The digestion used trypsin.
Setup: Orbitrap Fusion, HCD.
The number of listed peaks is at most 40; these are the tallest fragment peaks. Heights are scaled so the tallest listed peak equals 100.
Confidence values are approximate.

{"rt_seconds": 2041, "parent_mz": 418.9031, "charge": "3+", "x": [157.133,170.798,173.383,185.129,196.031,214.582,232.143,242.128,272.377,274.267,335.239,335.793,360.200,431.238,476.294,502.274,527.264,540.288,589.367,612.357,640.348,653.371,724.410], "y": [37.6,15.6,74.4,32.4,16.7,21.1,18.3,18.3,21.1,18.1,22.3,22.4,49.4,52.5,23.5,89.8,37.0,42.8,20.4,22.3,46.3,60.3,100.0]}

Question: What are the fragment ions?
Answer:
ion	m/z
y2	232.143
y3	360.200
y4	431.238
y5	502.274
b4	527.264
a5	612.357
b5	640.348

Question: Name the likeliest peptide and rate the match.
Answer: FHLELLAAQGR [confident, 99%]